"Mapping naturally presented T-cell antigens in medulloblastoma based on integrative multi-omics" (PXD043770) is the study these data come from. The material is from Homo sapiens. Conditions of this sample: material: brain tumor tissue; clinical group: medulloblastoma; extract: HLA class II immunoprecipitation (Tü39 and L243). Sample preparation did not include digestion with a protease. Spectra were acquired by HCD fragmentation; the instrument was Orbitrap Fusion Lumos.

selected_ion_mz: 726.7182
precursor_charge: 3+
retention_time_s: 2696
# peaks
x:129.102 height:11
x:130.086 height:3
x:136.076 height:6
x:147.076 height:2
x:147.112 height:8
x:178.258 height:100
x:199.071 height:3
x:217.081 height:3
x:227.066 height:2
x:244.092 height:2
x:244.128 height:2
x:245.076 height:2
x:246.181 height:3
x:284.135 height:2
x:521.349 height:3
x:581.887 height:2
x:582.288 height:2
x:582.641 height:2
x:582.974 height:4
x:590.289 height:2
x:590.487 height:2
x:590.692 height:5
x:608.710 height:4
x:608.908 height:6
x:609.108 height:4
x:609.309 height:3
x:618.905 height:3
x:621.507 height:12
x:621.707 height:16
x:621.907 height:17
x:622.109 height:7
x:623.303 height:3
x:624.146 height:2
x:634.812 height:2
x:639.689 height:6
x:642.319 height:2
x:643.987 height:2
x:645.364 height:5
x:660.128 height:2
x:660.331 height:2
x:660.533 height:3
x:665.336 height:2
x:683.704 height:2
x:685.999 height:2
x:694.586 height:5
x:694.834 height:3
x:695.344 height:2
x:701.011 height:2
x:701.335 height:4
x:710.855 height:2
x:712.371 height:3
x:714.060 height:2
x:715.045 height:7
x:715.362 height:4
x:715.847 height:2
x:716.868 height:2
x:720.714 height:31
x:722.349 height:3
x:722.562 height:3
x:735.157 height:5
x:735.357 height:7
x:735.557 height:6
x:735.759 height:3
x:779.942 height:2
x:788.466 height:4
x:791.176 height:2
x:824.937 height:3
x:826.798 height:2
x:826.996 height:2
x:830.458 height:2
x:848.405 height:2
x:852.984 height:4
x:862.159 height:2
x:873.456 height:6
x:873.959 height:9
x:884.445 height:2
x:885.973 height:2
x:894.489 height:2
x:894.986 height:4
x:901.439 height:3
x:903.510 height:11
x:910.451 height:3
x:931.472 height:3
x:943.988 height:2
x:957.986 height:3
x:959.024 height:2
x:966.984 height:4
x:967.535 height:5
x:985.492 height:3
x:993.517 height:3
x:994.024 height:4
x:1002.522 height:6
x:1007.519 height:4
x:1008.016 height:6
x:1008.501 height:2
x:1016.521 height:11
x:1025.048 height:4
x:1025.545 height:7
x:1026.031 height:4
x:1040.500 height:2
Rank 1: EDQTEYLEERRIKEIVK [0.99]
Monoisotopic mass: 2177.1328 Da
Precursor mass error: -0.0 ppm
Share of listed intensity explained: 30%
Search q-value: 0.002
From protein: Heat shock protein HSP 90-alpha (HSP90AA1, P07900)
Protein positions: 192-208
Neutral mass: 2177.133 Da
Order taken from the database: Y6-E9, R10-E14
Peaks accounted for: y1-H2O = 129.10 | y1-NH3 = 130.09 | immonium Y = 136.08 | y1 = 147.11 | a2 = 217.08 | b2-H2O = 227.07 | b2 = 245.08 | y2 = 246.18 | y8 2+ = 521.35 | y15 3+ = 645.36 | y16 3+ = 683.70 | parent-H2O 3+ = 720.71 | y12-NH3 2+ = 779.94 | y12 2+ = 788.47 | y13 2+ = 852.98 | y14-NH3 2+ = 894.99 | b14-H2O 2+ = 901.44 | y14 2+ = 903.51 | b14 2+ = 910.45 | b15-H2O 2+ = 957.99 | y15-NH3 2+ = 959.02 | b15 2+ = 966.98 | y15 2+ = 967.54 | b16-H2O 2+ = 1007.52 | b16-NH3 2+ = 1008.02 | b16 2+ = 1016.52 | y16 2+ = 1025.05 | y16 2+ isotope = 1025.55